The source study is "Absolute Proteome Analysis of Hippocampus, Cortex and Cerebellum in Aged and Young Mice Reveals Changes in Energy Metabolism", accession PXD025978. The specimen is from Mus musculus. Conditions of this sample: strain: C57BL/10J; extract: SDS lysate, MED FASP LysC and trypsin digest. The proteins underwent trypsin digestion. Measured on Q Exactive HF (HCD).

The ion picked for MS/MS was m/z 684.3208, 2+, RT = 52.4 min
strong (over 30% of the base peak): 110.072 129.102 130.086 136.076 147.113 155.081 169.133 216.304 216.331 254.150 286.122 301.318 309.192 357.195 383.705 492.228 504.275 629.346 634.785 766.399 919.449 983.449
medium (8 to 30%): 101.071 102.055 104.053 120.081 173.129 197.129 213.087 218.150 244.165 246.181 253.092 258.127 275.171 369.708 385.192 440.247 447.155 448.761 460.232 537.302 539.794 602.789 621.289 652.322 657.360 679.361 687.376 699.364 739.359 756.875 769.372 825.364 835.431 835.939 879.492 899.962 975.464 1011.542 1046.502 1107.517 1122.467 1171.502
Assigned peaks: 147.113 is y1 +K | 246.181 is y2 +V | 537.302 is y4 +QY | 652.322 is y5 +D | 739.359 is y6 +S | 983.449 is y8 +PM(ox) | 492.228 is y8++ | 1171.502 is y10 +GM | 634.785 is y11++ +P | 197.129 is b2 +VP | 254.150 is b3 +G | 385.192 is b4 +M | 1122.467 is b10 | 129.102 is y1-H2O | 130.086 is y1-NH3 | 919.449 is y8-CH4SO | 460.232 is y8-CH4SO++ | 1107.517 is y10-CH4SO | 602.789 is y11-CH4SO++ | 169.133 is a2 | 357.195 is a4 | 286.122 is int PGM | 447.155 is int PM(ox)SD | 101.071 is imm(Q) | 104.053 is imm(M) | 136.076 is imm(Y)
Sequence: VPGMPM(ox)SDQYVK 0.99
PTMs: oxidation on M6; Chemical formula: C59H94N14O19S2; Calculated mass: 1366.6261 Da; Precursor error: +0.7 ppm; Share of listed intensity explained: 50%; Bonds covered: 9 of 11; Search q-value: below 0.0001; Taxon: Mus musculus; Precursor neutral mass: 1366.627 Da